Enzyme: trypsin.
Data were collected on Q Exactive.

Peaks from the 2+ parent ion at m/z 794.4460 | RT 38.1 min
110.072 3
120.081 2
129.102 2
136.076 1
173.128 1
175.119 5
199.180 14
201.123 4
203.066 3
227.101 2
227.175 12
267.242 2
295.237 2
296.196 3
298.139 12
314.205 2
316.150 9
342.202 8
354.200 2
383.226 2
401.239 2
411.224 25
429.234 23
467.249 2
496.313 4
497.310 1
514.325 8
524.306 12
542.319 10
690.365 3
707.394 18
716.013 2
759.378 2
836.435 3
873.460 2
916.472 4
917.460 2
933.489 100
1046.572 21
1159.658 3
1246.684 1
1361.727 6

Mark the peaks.
y1 = 175.119, y7 = 707.394, y7++ = 354.200, y8 = 836.435, y9 = 933.489, y9++ = 467.249, y10 = 1046.572, y11 = 1159.658, y12 = 1246.684, y13 = 1361.727, b2 = 227.175, b3 = 342.202, b4 = 429.234, b5 = 542.319, y7-NH3 = 690.365, b4-H2O = 411.224, b5-H2O = 524.306, a2 = 199.180, a3 = 314.205, a4 = 401.239, a5 = 514.325, int. SI-CO = 173.128, int. SI = 201.123, int. DS = 203.066, int. PE = 227.101, int. IDS-H2O = 298.139, int. IDS = 316.150, H immonium = 110.072

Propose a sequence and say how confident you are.
LIDSIIPEPLGGAHR
Probability correct: 99%
Other contenders: none

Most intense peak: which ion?
The signal at m/z 933.489 corresponds to y9, namely the last 9 residues (PEPLGGAHR), charge 1+.

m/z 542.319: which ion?
m/z 542.319 is due to b5, that is, the first 5 residues (LIDSI), charge 1+.

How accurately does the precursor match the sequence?
That is an error of -0.4 ppm, since the calculated m/z is 794.4463.

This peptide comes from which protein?
Acetyl-coenzyme A carboxylase carboxyl transferase subunit alpha (accA, P0A1C3, Salmonella typhimurium), residues 263 to 277 (other genes whose proteins hold it: 2).